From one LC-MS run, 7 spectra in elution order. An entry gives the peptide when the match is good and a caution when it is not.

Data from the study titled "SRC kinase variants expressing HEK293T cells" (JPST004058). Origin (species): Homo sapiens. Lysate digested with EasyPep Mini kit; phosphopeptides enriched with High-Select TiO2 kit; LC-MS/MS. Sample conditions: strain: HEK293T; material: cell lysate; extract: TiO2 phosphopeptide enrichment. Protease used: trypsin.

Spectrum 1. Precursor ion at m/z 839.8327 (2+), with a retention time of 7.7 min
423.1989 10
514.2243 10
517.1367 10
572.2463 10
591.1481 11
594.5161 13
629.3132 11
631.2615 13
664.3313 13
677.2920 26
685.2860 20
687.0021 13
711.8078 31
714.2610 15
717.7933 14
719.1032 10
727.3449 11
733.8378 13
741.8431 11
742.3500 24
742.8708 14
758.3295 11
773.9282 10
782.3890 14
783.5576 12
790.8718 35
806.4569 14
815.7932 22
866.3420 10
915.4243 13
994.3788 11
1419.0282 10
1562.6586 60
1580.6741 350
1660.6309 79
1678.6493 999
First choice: ASS(ph)HSSQTQGGGS(ph)VTK
Estimated confidence: 0.45
Competing matches: ASS(ph)HSSQTQGGGSVT(ph)K (confidence 0.20); AS(ph)SHSSQTQGGGS(ph)VTK (confidence 0.05)
The fragments leave the site open.
Annotated peaks, taking the likeliest candidate:
ion	m/z
prec	1678.6493
y14-98^2+	711.8078
y13^2+	677.2920
y7	685.2860
b15-98^2+	717.7933
b9	994.3788
y4	514.2243

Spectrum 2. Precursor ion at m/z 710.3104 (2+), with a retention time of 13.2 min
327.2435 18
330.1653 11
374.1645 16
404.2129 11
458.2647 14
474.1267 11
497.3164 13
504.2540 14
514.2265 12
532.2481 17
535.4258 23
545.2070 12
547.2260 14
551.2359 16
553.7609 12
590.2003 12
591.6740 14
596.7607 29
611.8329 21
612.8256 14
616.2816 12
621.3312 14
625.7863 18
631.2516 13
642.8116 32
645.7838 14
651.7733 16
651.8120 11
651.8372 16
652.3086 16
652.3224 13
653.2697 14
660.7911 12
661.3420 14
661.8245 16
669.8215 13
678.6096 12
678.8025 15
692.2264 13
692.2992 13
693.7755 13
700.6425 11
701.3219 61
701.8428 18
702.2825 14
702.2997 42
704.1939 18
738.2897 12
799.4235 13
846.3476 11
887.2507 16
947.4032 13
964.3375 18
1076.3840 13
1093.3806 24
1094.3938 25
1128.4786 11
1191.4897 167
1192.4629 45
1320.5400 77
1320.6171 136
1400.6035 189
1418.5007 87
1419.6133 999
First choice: VKVETY(ph)NDESR
Estimated confidence: 0.90
Theoretical neutral mass: 1418.6079 Da
Intensity explained: 46%
Residues the ladder does not order: T5-R11
Annotated peaks:
ion	m/z
prec	1419.6133
y10	1320.5400
y9	1192.4629
y8	1093.3806
b3	327.2435
y7	964.3375
y3-17	374.1645
y10-18^2+	651.7733

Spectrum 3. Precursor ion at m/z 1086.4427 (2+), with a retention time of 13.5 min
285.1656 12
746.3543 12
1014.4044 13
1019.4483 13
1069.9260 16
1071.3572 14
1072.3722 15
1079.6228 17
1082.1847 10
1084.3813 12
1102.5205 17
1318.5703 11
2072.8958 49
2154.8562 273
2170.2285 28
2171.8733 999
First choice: QRGS(ph)ETDTDSEIHESASDK
Estimated confidence: 0.40
Competing matches: QRGSET(ph)DTDSEIHESASDK (confidence 0.15)
The fragments leave the site open.
Annotated peaks, taking the likeliest candidate:
ion	m/z
prec	2171.8733
y10	1102.5205
b2	285.1656
y12	1318.5703

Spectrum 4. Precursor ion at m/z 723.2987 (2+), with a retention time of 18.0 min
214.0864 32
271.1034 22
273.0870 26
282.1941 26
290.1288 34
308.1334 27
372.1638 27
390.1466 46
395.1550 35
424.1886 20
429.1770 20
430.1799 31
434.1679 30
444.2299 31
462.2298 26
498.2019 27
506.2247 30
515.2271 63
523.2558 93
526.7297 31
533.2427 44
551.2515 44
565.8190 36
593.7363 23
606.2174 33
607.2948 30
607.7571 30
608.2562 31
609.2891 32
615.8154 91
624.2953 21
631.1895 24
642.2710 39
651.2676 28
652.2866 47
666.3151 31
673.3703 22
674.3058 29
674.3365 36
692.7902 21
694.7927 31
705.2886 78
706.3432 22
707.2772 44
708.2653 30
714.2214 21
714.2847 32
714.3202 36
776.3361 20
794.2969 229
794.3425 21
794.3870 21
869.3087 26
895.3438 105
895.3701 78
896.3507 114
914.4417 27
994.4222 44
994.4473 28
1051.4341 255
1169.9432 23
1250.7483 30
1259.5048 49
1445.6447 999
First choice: GSSYGVTSTESY(ph)K
Estimated confidence: 0.98
Theoretical neutral mass: 1444.5759 Da
Intensity explained: 36%
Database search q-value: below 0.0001
Residues the ladder does not order: E10-S11, Y12-K13
Annotated peaks:
ion	m/z
y9	1051.4341
y6	794.2969
y7 M+1	896.3507
y7	895.3438
b7	652.2866
y2	390.1466
b6	551.2515
y8	994.4222
b6-18	533.2427
y5	707.2772
y11-18^2+	642.2710
b4	395.1550
y4	606.2174
prec-18^2+	714.2847
b3-18	214.0864
y10^2+ M+1	608.2562
y12^2+	694.7927
b5-18	434.1679
y10^2+	607.7571
prec-98^2+	674.3058
y11^2+	651.2676
a7	624.2953

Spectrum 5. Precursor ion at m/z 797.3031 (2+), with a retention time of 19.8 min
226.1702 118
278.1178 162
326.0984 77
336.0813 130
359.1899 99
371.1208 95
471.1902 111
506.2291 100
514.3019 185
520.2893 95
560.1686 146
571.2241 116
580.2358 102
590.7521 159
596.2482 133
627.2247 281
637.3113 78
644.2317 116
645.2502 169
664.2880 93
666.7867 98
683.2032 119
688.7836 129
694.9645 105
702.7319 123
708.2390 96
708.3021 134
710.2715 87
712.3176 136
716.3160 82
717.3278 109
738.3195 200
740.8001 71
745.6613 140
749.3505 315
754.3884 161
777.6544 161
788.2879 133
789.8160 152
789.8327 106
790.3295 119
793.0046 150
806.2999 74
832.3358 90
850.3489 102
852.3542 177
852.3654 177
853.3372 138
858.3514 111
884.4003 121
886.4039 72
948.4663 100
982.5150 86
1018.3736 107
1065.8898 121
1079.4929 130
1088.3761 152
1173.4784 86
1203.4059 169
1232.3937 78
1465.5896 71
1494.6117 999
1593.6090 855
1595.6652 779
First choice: YNLDASEEEDS(ph)NK
Estimated confidence: 0.50
Competing matches: YNLDAS(ph)EEEDSNK (confidence 0.40)
The fragments leave the site open.
Annotated peaks, taking the likeliest candidate:
ion	m/z
y10	1203.4059
b2	278.1178
y9	1088.3761
prec-18^2+	788.2879
b4	506.2291
y12-98^2+	666.7867
b6	664.2880
y7-98	832.3358

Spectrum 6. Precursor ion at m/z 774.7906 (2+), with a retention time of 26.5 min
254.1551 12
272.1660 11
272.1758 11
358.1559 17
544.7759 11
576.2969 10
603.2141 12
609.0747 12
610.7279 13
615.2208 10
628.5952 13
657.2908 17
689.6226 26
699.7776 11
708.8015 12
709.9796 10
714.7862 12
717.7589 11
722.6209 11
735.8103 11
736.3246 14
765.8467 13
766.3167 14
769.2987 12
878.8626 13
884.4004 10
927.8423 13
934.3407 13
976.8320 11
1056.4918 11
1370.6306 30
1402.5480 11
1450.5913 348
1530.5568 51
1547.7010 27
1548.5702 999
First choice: RGSFS(ph)SENY(ph)WR
Estimated confidence: 0.25
Competing matches: RGS(ph)FSSENY(ph)WR (confidence 0.25)
The fragments leave the site open.
Annotated peaks, taking the likeliest candidate:
ion	m/z
prec	1548.5702
y6	934.3407
b5	615.2208

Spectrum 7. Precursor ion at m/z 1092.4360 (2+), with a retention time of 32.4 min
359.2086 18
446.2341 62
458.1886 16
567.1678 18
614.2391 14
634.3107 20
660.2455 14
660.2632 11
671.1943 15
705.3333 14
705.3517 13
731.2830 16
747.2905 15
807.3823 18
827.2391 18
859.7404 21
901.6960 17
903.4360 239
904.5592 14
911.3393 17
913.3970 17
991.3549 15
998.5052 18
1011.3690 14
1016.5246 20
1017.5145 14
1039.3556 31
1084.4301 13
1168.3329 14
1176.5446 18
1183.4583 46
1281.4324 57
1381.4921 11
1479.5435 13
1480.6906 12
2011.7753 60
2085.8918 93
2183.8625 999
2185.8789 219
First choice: TAS(ph)DTDSSYC(cam)IPTAGMSPSR
Estimated confidence: 0.45
Competing matches: TASDT(ph)DSSYC(cam)IPTAGMSPSR (confidence 0.30); T(ph)ASDTDSSYC(cam)IPTAGMSPSR (confidence 0.10); TASDTDS(ph)SYC(cam)IPTAGMSPSR (confidence 0.05)
The fragments leave the site open.
Annotated peaks, taking the likeliest candidate:
ion	m/z
prec	2183.8625
y9	903.4360
y4	446.2341
y18	2011.7753
b11	1281.4324
b11-98	1183.4583
y10	1016.5246
y3	359.2086
b8-18	827.2391
y10-18	998.5052
y11	1176.5446
b5-98	458.1886
b6	671.1943
b8-98	747.2905
b7-98	660.2455
b10	1168.3329
y7	705.3333
b13	1479.5435